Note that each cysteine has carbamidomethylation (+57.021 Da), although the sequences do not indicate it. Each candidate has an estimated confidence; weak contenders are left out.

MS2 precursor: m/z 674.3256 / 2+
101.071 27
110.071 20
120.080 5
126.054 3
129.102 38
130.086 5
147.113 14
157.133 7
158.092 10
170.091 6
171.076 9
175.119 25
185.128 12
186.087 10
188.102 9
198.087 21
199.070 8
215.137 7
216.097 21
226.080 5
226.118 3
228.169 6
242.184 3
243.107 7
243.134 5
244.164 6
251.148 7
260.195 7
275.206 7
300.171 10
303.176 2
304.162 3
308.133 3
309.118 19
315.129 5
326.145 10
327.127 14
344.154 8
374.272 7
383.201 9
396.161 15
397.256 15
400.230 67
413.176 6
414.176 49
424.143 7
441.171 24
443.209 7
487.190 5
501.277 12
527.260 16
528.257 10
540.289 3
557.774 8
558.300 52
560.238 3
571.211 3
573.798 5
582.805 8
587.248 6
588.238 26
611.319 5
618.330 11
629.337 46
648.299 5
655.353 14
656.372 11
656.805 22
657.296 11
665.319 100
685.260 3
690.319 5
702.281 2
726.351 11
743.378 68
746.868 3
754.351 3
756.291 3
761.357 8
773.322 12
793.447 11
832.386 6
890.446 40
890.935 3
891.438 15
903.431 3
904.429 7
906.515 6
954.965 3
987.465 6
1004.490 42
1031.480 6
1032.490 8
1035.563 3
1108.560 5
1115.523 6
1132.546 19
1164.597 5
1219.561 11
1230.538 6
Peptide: QSQNFNAGTPQR
Chance of being right: 0.99
Other possibilities: none
Mods: none | Calculated monoisotopic mass: 1346.6327 Da | Error: +2.9 ppm | Explained intensity: 57% | Backbone bonds with an ion: 10 of 11 | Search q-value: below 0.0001 | Residues whose order the peaks leave open: Q1-S2
Peak annotations: 101.071 (a1) | 120.080 (immonium F) | 158.092 (y1-NH3) | 175.119 (y1) | 186.087 (int(NA)) | 188.102 (a2) | 198.087 (b2-H2O) | 199.070 (b2-NH3) | 216.097 (b2) | 226.118 (int(PQ)) | 243.107 (int(QN)) | 303.176 (y2) | 326.145 (b3-H2O) | 327.127 (b3-NH3) | 344.154 (b3) | 383.201 (y3-NH3) | 400.230 (y3) | 441.171 (b4-NH3) | 501.277 (y4) | 540.289 (y5-H2O) | 557.774 (y10-H2O 2+) | 558.300 (y5) | 588.238 (b5-NH3) | 611.319 (y6-H2O) | 629.337 (y6) | 665.319 (precursor-H2O 2+) | 702.281 (b6-NH3) | 726.351 (y7-NH3) | 743.378 (y7) | 773.322 (b7-NH3) | 890.446 (y8) | 987.465 (y9-NH3) | 1004.490 (y9) | 1115.523 (y10-NH3) | 1132.546 (y10)

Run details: The origin of the sample is Nasonia vitripennis. Digestion of the proteins employed trypsin. Instrument used: Q Exactive HF.